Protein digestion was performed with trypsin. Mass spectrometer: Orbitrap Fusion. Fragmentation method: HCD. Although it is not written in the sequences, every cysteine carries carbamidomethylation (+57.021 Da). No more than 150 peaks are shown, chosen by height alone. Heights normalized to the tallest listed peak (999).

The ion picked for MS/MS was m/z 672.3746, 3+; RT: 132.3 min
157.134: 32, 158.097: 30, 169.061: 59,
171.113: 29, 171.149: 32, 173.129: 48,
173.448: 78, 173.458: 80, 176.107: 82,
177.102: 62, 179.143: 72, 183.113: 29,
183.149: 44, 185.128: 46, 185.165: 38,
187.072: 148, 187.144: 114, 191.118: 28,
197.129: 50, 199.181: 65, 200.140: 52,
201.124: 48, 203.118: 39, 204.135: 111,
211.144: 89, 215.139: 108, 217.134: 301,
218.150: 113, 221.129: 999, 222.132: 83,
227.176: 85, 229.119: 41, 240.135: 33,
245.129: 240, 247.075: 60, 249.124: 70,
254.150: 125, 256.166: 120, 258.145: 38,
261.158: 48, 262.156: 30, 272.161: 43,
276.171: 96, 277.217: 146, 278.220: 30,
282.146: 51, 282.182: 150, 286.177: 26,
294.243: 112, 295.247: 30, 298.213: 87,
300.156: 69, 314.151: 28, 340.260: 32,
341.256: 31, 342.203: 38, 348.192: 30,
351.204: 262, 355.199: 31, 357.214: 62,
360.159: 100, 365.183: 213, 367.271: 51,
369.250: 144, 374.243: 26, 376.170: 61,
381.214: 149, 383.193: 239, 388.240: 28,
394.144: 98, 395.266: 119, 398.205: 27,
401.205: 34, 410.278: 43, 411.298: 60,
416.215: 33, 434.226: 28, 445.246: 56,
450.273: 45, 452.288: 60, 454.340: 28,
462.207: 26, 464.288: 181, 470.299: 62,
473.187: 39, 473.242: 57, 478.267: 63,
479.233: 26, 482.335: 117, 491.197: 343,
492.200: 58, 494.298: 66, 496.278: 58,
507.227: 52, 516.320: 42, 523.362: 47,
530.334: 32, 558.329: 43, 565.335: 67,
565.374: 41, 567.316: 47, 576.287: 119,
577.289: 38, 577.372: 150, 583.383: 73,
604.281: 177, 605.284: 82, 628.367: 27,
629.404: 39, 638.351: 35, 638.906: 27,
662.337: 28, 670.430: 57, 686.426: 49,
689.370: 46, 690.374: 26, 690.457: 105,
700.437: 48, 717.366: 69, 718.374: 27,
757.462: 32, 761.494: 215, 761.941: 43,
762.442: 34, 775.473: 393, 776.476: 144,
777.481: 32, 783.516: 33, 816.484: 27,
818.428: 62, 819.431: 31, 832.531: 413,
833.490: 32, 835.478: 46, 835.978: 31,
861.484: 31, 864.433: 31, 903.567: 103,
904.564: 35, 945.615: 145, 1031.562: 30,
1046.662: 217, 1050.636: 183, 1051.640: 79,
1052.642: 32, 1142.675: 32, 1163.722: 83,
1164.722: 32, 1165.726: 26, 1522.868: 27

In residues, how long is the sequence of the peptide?
Residue count: 17.

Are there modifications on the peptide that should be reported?
Modifications to report: none.

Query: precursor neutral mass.
A neutral mass of 2014.102 Da follows from (m/z − 1.00728) × 3.

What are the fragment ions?
y2 (218.150), y3 (381.214), y4 (494.298), y5 (565.335), y7 (775.473), y7++ (388.240), y8 (903.567), y8++ (452.288), y9 (1050.636), y10 (1163.722), y11++ (638.906), y13 (1522.868), y13++ (761.941), y14++ (835.478), b2 (249.124), y2-H2O (200.140), y2-NH3 (201.124), a2 (221.129), int(PLA) (282.182), int(LAI) (298.213), int(DLI) (342.203), int(AIY) (348.192), int(MDL) (360.159), int(LIF) (374.243), int(PFM) (376.170), int(FMD) (394.144), int(PLAI) (395.266), int(KPLA) (410.278), int(MDLI) (473.242), int(PFMD) (491.197), int(FMDL) (507.227), int(PLAIY) (558.329), int(PFMDL) (604.281), int(PFMDLI) (717.366), a2 isotope (222.132), int(PFMD) isotope (492.200), int(PFMDL) isotope (605.284), int(PFMDLI) isotope (718.374), y13++ isotope (762.442), y7 isotope (776.476), y7 2nd isotope (777.481), y14++ isotope (835.978), y8 isotope (904.564), y9 isotope (1051.640), y9 2nd isotope (1052.642), y10 isotope (1164.722), y10 2nd isotope (1165.726)

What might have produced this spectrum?
  TFPFMDLIFKPLAIYAK | 0.99

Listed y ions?
y2, y3, y4, y5, y7, y8, y9, y10, y11, y13 and y14.

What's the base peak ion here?
m/z 221.129 is a2: the first 2 residues (TF), charge 1+, minus CO.

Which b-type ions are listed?
b2.

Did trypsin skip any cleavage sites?
No.